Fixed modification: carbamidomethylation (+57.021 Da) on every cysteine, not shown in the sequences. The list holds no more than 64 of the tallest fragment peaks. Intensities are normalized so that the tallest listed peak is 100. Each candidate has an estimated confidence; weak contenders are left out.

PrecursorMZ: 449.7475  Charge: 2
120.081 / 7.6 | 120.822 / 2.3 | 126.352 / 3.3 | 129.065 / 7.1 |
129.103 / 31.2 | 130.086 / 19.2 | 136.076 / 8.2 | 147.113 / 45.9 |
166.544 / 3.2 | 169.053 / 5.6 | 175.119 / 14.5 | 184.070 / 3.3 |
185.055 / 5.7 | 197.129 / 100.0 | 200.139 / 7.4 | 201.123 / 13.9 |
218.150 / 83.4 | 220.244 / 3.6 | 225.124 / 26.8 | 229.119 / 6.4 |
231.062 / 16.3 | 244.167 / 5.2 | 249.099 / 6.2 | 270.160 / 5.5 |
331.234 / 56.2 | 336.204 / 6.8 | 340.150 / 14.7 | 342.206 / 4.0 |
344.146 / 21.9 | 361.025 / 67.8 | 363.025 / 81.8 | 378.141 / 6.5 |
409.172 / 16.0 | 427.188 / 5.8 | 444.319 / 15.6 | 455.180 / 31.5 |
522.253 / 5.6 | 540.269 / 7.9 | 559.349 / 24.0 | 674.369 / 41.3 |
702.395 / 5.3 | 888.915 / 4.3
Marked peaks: a2 at 197.13, y2 at 218.15, y3 at 331.23, y1 at 147.11, y6 at 674.37, b4 at 455.18, y1-18 at 129.10, b2 at 225.12, y5 at 559.35, internal-LDD at 344.15, y1-17 at 130.09, internal-DD at 231.06, y4 at 444.32, b3 at 340.15, y2-17 at 201.12, y2-18 at 200.14, internal-LD at 229.12
Peptide: [-18.0106]-ELDDILAK (0.75)
Precursor neutral mass: 897.480 Da

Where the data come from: Species in the dataset: Spodoptera frugiperda and Trichoplusia ni. Experimental condition: strain: High Five; material: cells; extract: tryptic peptides, high pH reversed-phase prefractionated; method: MaxQuant Andromeda peak list, HCD FTMS. Protease: trypsin. Where isotope peaks gave a fragment's charge, it was converted to its singly charged m/z.